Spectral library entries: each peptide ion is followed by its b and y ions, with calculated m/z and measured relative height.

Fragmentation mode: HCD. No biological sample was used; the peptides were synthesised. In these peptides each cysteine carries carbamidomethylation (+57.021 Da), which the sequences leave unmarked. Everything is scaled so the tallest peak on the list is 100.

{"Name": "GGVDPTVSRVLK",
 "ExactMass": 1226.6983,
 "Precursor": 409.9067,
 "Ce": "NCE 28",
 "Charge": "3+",
 "peaks": [[115.050, 4, "b2"], [147.113, 6, "y1"], [214.119, 8, "b3"], [260.197, 2, "y2"], [329.146, 4, "b4"], [401.761, 5, "y7(2+)"], [450.287, 100, "y8(2+)"], [507.801, 36, "y9(2+)"], [557.335, 4, "y10(2+)"], [602.398, 8, "y5"], [701.467, 8, "y6"], [802.515, 8, "y7"], [899.567, 1, "y8"]]}

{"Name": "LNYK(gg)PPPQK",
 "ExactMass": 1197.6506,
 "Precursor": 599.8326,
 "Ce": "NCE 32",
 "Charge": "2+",
 "peaks": [[147.113, 3, "y1"], [228.134, 18, "b2"], [275.171, 1, "y2"], [372.224, 13, "y3"], [391.198, 5, "b3"], [404.737, 2, "y6(2+)"], [469.277, 24, "y4"], [486.269, 5, "y7(2+)"], [543.291, 2, "y8(2+)"], [566.330, 100, "y5"], [633.336, 6, "b4"], [730.388, 1, "b5"], [808.468, 10, "y6"], [827.441, 1, "b6"], [971.531, 8, "y7"], [1085.574, 3, "y8"]]}

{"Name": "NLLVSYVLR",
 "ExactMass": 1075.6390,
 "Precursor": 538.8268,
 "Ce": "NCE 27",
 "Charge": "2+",
 "peaks": [[175.119, 3, "y1"], [228.134, 49, "b2"], [288.203, 3, "y2"], [341.218, 51, "b3"], [387.271, 3, "y3"], [440.287, 6, "b4"], [550.335, 9, "y4"], [637.367, 63, "y5"], [736.435, 100, "y6"], [849.519, 100, "y7"]]}

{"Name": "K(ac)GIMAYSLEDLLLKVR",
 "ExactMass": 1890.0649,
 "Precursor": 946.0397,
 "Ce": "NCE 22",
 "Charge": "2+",
 "peaks": [[175.119, 17, "y1"], [228.134, 10, "b2"], [274.187, 16, "y2"], [341.218, 74, "b3"], [402.282, 33, "y3"], [472.259, 40, "b4"], [515.366, 17, "y4"], [543.296, 54, "b5"], [706.359, 19, "b6"], [741.535, 61, "y6"], [775.934, 17, "y13(2+)"], [832.476, 16, "y14(2+)"], [856.561, 18, "y7"], [985.604, 21, "y8"], [1150.545, 36, "b10"], [1185.720, 100, "y10"], [1348.783, 93, "y11"], [1419.821, 77, "y12"], [1550.861, 45, "y13"], [1716.960, 33, "b15"]]}

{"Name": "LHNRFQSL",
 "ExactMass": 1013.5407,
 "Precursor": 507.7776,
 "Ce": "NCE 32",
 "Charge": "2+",
 "peaks": [[110.071, 24, "imm H"], [132.102, 11, "y1"], [219.134, 10, "y2"], [251.150, 39, "b2"], [398.714, 23, "b6(2+)"], [442.230, 21, "b7(2+)"], [451.236, 100, "y7(2+)"], [668.363, 12, "b5"], [764.405, 92, "y6"], [901.464, 17, "y7"]]}

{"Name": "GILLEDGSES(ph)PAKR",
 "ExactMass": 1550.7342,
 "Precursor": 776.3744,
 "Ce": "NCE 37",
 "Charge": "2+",
 "peaks": [[171.113, 56, "b2"], [175.119, 45, "y1"], [284.197, 100, "b3"], [303.214, 11, "y2"], [374.251, 3, "y3"], [397.281, 5, "b4"], [456.203, 3, "y8(2+)"], [471.304, 85, "y4"], [638.302, 4, "y5"], [854.377, 3, "y7"], [911.398, 26, "y8"], [1026.425, 12, "y9"], [1155.468, 7, "y10"], [1268.552, 5, "y11"]]}